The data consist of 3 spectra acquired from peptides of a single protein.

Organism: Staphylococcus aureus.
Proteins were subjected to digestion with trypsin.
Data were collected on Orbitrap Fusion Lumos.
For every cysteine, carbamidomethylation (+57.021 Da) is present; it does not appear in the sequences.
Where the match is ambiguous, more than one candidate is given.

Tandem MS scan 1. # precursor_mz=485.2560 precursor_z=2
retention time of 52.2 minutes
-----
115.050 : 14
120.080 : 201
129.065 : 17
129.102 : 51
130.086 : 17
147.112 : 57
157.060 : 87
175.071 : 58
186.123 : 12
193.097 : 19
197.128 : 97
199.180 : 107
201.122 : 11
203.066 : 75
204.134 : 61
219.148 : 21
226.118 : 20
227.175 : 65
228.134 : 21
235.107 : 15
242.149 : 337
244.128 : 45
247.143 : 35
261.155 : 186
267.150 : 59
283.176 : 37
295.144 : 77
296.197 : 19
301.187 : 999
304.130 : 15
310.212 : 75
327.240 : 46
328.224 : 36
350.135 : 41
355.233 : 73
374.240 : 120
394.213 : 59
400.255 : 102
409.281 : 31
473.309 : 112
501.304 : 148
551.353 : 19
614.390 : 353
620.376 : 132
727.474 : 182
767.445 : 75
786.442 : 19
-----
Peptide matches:
  SDFFVINK (99%)
Assigned peaks:
| m/z | ion |
|---|---|
| 120.080 | imm. F |
| 129.102 | y1-H2O |
| 130.086 | y1-NH3 |
| 147.112 | y1 |
| 175.071 | a2 |
| 203.066 | b2 |
| 244.128 | y2-NH3 |
| 261.155 | y2 |
| 350.135 | b3 |
| 374.240 | y3 |
| 394.213 | FFV internal |
| 473.309 | y4 |
| 620.376 | y5 |
| 767.445 | y6 |
Looks chimeric with: GALLITVPGK/2 at m/z 484.81, with b2 129.065, y2 204.134, b3 242.149, y3 301.187, b4 355.233, y4 400.255, y5 501.304, y6 614.390, y7 727.474

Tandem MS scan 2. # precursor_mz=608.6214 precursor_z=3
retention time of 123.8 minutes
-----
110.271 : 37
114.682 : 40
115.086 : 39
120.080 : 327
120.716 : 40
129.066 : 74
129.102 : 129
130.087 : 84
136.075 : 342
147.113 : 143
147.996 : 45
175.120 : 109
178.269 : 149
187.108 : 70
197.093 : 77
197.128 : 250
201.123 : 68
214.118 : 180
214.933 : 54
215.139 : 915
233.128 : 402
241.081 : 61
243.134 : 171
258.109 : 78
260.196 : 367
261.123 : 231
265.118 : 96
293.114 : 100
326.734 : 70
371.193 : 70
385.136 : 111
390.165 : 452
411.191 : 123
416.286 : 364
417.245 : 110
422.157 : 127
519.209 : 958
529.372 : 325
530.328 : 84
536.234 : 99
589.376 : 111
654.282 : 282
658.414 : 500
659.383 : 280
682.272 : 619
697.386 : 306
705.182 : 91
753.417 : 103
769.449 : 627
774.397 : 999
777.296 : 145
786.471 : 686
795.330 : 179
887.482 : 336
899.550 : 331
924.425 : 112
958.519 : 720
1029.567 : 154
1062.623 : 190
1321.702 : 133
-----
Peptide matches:
  EDASMNFAAIDELLER (99%)
Assigned peaks:
| m/z | ion |
|---|---|
| 120.080 | imm. F |
| 175.120 | y1 |
| 371.193 | AAID internal |
| 385.136 | b4-H2O |
| 417.245 | y3 |
| 530.328 | y4 |
| 774.397 | y6 |
| 777.296 | b7-H2O |
| 887.482 | y7 |
| 958.519 | y8 |
| 1029.567 | y9 |
Looks chimeric with: EIPYEEYLQEIGVLK/3 at m/z 608.32, with y1 147.113, b2 243.134, y2 260.196, y4 416.286, y5 529.372, y6 658.414, y7 786.471, y8 899.550, y9 1062.623

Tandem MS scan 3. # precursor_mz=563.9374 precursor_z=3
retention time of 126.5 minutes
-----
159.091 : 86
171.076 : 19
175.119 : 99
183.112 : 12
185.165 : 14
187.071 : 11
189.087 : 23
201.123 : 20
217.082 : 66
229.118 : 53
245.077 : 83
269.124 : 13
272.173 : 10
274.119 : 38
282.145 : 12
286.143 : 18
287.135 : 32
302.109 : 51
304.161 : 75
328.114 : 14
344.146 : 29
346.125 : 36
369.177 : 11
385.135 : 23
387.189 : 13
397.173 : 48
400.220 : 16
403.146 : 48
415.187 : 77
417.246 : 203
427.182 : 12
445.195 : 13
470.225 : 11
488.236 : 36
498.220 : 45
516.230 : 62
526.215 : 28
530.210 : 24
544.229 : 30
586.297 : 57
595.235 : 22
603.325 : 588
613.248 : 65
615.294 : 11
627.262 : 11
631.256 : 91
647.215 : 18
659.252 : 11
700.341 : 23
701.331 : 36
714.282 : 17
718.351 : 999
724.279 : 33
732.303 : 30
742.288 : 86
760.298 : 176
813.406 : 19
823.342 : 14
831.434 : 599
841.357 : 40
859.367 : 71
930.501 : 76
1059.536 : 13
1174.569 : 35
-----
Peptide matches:
  TDEGLDEVIDWIER (99%)
Assigned peaks:
| m/z | ion |
|---|---|
| 159.091 | imm. W |
| 175.119 | y1 |
| 187.071 | EG internal |
| 189.087 | a2 |
| 201.123 | LD-CO internal |
| 217.082 | b2 |
| 229.118 | LD internal |
| 245.077 | DE internal |
| 287.135 | y2-NH3 |
| 304.161 | y2 |
| 328.114 | b3-H2O |
| 344.146 | DEV internal |
| 346.125 | b3 |
| 385.135 | b4-H2O |
| 400.220 | y3-NH3 |
| 403.146 | b4 |
| 417.246 | y3 |
| 488.236 | a5 |
| 498.220 | b5-H2O |
| 516.230 | b5 |
| 586.297 | y4-NH3 |
| 603.325 | y4 |
| 613.248 | b6-H2O |
| 631.256 | b6 |
| 700.341 | y5-H2O |
| 701.331 | y5-NH3 |
| 718.351 | y5 |
| 732.303 | a7 |
| 742.288 | b7-H2O |
| 760.298 | b7 |
| 831.434 | y6 |
| 841.357 | b8-H2O |
| 859.367 | b8 |
| 930.501 | y7 |
| 1059.536 | y8 |
| 1174.569 | y9 |

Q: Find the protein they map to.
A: Urease accessory protein UreG (ureG, Q99RX9).

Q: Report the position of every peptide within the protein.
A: EDASMNFAAIDELLER (76-91), SDFFVINK (142-149), TDEGLDEVIDWIER (183-196).

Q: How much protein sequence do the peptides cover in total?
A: 38 of 204 residues, which is 19%.